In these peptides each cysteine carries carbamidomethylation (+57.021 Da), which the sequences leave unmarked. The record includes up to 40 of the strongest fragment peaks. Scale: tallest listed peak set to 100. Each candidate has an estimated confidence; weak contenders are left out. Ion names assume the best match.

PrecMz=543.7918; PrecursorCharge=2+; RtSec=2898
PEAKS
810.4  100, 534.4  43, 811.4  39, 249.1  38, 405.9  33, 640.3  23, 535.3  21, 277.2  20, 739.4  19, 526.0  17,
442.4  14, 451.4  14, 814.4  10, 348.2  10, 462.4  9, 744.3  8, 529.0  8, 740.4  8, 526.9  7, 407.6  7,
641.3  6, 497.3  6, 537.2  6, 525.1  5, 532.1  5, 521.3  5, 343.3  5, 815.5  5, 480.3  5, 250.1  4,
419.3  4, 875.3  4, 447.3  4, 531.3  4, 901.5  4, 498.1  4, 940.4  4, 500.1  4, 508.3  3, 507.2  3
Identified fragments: [(343.3, "y3 +PVK"), (480.3, "y4 +H"), (640.3, "y5 +C"), (739.4, "y6 +V"), (810.4, "y7 +A"), (405.9, "y7^2+"), (462.4, "y8^2+ +I"), (277.2, "b2 +YI"), (348.2, "b3 +A"), (447.3, "b4 +V"), (744.3, "b6 +CH"), (940.4, "b8 +PV"), (249.1, "a2"), (419.3, "a4"), (534.4, "parent-H2O^2+"), (641.3, "y5 isotope"), (740.4, "y6 isotope"), (811.4, "y7 isotope")]
Best match: YIAVCHPVK
Confidence: 0.99
Modified residues: only the fixed ones
Elemental formula: C50H79N13O12S
Calculated mass: 1085.5692 Da
Intensity explained: 70%
Residues whose order the peaks leave open: P7-V8

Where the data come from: Sample from Mus musculus. Recorded for this sample: material: brain HA immunoprecipitate, HA-MOP gel band; genotype: HA-MOP knock-in (HA-tagged Oprm1); treatment: morphine; dose: 30 mg/kg i.p; time: 30 min; extract: anti-HA immunoprecipitation, in-gel tryptic digest. Digestion protease: trypsin. Instrument used: LTQ Orbitrap Velos. Fragmentation used: CID. Low-resolution MS/MS; allow 0.5 m/z on fragment masses.